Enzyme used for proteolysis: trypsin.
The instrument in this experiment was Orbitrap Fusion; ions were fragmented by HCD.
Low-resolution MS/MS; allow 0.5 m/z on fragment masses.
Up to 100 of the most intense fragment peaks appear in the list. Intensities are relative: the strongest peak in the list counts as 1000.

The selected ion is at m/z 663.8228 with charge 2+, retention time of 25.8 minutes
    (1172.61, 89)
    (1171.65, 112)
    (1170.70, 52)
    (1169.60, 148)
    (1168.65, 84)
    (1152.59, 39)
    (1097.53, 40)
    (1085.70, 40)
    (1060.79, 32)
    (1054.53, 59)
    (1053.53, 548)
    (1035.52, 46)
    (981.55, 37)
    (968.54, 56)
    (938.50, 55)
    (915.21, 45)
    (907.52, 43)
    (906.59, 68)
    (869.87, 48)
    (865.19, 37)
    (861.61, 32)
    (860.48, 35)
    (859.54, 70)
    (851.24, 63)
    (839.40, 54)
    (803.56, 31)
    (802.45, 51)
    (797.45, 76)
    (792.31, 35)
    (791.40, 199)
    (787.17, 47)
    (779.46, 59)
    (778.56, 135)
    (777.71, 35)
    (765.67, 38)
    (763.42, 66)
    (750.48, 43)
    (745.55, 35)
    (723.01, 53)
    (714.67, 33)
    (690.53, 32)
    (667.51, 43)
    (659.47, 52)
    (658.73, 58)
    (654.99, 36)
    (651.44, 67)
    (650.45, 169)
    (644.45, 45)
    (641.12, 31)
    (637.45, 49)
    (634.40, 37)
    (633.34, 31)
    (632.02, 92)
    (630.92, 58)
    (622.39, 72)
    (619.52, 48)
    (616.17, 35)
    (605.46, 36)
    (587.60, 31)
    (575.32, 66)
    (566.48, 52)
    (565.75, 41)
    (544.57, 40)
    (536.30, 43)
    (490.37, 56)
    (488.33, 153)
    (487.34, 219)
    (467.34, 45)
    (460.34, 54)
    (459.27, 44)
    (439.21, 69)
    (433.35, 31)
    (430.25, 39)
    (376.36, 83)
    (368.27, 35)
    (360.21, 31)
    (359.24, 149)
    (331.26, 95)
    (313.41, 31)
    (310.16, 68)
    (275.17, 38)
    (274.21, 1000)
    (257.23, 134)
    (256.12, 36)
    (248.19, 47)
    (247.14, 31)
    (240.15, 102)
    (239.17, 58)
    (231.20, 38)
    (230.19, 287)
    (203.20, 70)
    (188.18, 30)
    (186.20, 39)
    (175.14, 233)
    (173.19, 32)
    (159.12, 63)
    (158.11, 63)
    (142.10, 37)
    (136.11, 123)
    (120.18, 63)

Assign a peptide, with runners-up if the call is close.
#1 (+229.16)-EESSEFDVR (0.99)

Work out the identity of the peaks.
175.14  y1
274.21  y2
536.30  y4
839.40  y7
968.54  y8
359.24  b1
488.33  b2
575.32  b3
791.40  b5
938.50  b6
1053.53  b7
1152.59  b8
158.11  y1-NH3
257.23  y2-NH3
1035.52  b7-H2O
331.26  a1
460.34  a2
634.40  a4
763.42  a5
120.18  F immonium
360.21  b1 isotope
792.31  b5 isotope
1054.53  b7 isotope

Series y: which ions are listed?
y1, y2, y4, y7 and y8.

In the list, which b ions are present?
b1, b2, b3, b5, b6, b7 and b8.